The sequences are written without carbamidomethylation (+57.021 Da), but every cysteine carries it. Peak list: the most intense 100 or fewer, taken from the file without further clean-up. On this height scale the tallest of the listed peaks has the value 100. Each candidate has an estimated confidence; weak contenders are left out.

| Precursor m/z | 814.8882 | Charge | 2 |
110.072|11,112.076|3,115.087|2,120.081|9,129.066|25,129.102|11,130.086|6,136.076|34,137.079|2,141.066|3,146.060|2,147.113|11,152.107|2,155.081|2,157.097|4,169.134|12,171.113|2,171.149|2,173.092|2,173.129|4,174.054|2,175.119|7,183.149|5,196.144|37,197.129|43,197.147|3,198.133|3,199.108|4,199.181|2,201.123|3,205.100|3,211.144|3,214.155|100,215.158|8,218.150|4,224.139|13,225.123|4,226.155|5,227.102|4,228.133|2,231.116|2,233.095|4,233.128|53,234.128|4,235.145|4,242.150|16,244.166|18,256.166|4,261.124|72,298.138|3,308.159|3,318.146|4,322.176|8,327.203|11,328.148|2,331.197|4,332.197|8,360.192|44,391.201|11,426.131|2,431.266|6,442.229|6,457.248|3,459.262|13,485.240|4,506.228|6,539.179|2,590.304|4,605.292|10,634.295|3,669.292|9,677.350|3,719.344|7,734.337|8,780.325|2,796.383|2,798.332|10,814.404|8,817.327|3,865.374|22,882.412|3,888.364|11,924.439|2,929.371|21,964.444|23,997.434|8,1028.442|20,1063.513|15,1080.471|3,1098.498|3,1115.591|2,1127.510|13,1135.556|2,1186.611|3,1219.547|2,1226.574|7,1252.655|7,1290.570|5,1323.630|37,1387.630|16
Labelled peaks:
y1-H2O: 129.102
y1-NH3: 130.086
imm(Y): 136.076
imm(Y) M+1: 137.079
y1: 147.113
a2: 214.155
a2 M+1: 215.158
b2-H2O: 224.139
b2-NH3: 225.123
y2-H2O: 226.155
b2: 242.150
y2: 244.166
b3-NH3: 322.176
y3-CH4SO: 327.203
int(PYV): 360.192
y3: 391.201
int(YDM(+15.99)): 426.131
y4-CH4SO: 442.229
int(PYVV): 459.262
b4-NH3: 485.240
y4: 506.228
int(MEYD): 539.179
int(PYVVM): 590.304
y5-CH4SO: 605.292
y5: 669.292
int(PYVVME): 719.344
y6-CH4SO: 734.337
y6-H2O: 780.325
y6: 798.332
y7-CH4SO: 865.374
y7: 929.371
y8-CH4SO: 964.444
y8: 1028.442
y9-CH4SO: 1063.513
y9: 1127.510
y10-CH4SO: 1226.574
y10: 1290.570
y11-CH4SO: 1323.630
y11: 1387.630
First choice: QIPYVVMEYDM(+15.99)PK
ID confidence: 99%
Competing matches: none
PTMs: oxidation on M11
Molecular formula: C74H113N15O22S2
Theoretical neutral mass: 1627.7626 Da
Precursor error: -0.5 ppm
Intensity explained: 56%
From protein: NADH dehydrogenase [ubiquinone] 1 alpha subcomplex subunit 6 (LOC118268969, A0A2H1VYZ0)
Residues: 39-51
Taxon: Spodoptera frugiperda
Measured neutral mass: 1627.762 Da

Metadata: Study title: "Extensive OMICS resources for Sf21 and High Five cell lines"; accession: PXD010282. Organisms in this study: Spodoptera frugiperda and Trichoplusia ni. Sample details: strain: Sf21; material: cells; extract: tryptic peptides, high pH reversed-phase prefractionated; method: MaxQuant Andromeda peak list, HCD FTMS. Digestion protease: trypsin. Where isotope peaks gave a fragment's charge, it was converted to its singly charged m/z.